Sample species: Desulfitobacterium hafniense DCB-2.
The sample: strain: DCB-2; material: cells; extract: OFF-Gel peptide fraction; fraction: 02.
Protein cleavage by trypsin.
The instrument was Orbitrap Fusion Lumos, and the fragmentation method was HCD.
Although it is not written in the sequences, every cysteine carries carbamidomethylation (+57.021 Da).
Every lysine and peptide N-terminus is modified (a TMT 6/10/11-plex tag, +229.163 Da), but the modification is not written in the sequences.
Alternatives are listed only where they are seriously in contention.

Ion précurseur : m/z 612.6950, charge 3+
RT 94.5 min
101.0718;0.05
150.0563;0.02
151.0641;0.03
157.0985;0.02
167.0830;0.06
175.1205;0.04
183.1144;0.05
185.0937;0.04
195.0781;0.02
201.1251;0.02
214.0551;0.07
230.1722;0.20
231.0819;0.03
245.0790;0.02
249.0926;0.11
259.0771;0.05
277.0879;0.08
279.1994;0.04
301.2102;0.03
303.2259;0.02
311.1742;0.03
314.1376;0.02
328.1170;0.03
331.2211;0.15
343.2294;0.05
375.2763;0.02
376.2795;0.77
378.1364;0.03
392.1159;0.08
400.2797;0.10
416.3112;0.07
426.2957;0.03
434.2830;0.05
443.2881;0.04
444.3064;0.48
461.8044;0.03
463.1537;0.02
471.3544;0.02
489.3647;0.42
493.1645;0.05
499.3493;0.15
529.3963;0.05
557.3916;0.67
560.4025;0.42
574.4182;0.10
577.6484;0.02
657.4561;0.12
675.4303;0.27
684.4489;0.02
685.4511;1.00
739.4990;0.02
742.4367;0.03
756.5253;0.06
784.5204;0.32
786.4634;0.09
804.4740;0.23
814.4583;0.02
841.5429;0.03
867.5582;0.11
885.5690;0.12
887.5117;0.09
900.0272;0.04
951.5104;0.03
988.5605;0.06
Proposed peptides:
* TILQVTM[Oxidation]EDAIK [99%]
Elemental formula: C75[13C]8H144N16[15N]2O25S
Mass error: +8.3 ppm
Intensity explained: 84%
Bond coverage: 11 of 11
From protein: DNA gyrase subunit B (gyrB, B8FXX0)
Protein positions: 601-612
Protein's organism: Desulfitobacterium hafniense
Residues whose order the peaks leave open: none
Labelled peaks:
101.07  Imm-Q
183.11  internal VT-H2O
201.13  internal VT
230.17  whole tag
231.08  internal TM[Oxidation]-H2O
245.08  internal ED
249.09  internal TM[Oxidation]
259.08  internal M[Oxidation]E-H2O
277.09  internal M[Oxidation]E
303.23  a1+
331.22  b1+
376.28  y1+
378.14  internal TM[Oxidation]E
392.12  internal M[Oxidation]ED
416.31  a2+
426.30  b2-H2O+
444.31  b2+
463.15  internal M[Oxidation]EDA
471.35  y2-H2O+
489.36  y2+
493.16  internal TM[Oxidation]ED
529.40  a3+
557.39  b3+
560.40  y3+
657.46  a4+
675.43  y4+
685.45  b4+
756.53  a5+
784.52  b5+
786.46  y5-H2O+
804.47  y5+
867.56  b6-H2O+
885.57  b6+
887.51  y6-CH4SO+
951.51  y6+
988.56  y7-CH4SO+